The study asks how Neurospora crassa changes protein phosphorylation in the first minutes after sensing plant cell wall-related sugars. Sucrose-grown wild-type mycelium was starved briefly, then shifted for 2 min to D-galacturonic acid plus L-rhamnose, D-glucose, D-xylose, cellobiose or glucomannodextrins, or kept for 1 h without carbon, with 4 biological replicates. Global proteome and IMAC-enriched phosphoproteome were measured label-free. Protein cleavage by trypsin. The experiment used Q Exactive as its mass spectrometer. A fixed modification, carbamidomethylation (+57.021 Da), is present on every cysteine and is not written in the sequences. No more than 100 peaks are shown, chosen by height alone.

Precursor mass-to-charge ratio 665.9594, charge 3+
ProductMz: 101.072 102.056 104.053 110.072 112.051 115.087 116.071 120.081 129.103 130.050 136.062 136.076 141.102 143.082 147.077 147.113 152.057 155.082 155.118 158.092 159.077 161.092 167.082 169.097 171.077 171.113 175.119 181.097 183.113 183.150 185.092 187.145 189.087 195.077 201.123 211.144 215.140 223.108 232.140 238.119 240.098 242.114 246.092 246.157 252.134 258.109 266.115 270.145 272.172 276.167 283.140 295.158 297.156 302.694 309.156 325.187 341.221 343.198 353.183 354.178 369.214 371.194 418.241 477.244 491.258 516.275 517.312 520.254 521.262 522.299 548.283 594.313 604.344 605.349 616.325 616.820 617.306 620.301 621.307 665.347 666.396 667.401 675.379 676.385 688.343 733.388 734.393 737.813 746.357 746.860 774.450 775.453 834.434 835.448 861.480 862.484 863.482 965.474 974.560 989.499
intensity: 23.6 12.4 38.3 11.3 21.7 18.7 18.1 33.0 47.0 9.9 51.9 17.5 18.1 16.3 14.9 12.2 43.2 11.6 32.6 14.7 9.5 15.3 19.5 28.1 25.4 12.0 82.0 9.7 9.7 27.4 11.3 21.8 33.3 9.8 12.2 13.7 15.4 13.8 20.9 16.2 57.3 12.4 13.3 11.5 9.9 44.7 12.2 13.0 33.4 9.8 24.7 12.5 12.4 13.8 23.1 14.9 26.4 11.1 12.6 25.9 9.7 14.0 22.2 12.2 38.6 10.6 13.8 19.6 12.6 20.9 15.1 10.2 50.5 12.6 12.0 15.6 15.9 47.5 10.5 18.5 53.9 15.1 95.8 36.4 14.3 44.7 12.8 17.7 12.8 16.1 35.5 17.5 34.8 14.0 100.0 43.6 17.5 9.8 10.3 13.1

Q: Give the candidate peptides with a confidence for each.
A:
- PANAPS[+79.9663]PAMNMTLESQTR (high)

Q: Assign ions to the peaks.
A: 175.119 is y1, 620.301 is y5, 733.388 is y6, 491.258 is y4, 104.053 is immonium M, 834.434 is y7, 169.097 is b2, 354.178 is b4, 283.140 is b3, 101.072 is immonium Q, 520.254 is b6-H3PO4, 141.102 is a2, 617.306 is b7-H3PO4, 158.092 is y1-NH3, 688.343 is b8-H3PO4, 734.393 is y6 iso1, 521.262 is b6-H3PO4 iso1, 102.056 is immonium E, 266.115 is b3-NH3, 621.307 is y5 iso1, 276.167 is y2, 965.474 is y8

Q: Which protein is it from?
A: Zn(2)-C6 fungal-type domain-containing protein (NCU04671, Q1K6F3), residues 494 to 511.

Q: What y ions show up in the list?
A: y1, y2, y4, y5, y6, y7 and y8.

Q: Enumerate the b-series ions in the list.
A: b2, b3 and b4.